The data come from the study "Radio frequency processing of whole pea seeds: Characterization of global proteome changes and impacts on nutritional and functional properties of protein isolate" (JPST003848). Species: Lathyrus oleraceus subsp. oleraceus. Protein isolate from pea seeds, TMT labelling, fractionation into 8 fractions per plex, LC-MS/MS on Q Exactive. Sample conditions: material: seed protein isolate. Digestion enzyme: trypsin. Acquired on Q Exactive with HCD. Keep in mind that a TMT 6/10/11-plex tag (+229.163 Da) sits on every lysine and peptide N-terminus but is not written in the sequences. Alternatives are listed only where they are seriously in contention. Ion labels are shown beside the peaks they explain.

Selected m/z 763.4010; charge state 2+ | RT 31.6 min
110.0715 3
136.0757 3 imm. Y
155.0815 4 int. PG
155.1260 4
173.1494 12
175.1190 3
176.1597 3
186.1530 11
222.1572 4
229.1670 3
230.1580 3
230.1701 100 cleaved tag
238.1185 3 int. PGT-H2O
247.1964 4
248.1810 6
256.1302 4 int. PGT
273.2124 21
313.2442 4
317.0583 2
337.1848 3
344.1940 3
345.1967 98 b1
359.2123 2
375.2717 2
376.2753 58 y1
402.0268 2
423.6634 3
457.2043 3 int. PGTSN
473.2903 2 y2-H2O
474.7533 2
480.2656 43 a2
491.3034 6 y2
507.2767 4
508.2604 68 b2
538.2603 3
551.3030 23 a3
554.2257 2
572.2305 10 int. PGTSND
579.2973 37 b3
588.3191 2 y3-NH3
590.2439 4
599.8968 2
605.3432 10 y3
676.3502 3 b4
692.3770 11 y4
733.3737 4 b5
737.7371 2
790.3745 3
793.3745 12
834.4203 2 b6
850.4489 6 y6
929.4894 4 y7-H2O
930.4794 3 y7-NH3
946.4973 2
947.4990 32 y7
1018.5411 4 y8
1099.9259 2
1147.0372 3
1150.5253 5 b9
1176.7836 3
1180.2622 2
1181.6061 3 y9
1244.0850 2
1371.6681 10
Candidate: DYAPGTSNDK (firm)
Mods: only the fixed ones
Calculated monoisotopic mass: 1524.7826 Da
Mass error: +3.2 ppm
Cleavages seen: 9 of 9
Observed mass: 1524.787 Da
Cleavage: one end was not made by the enzyme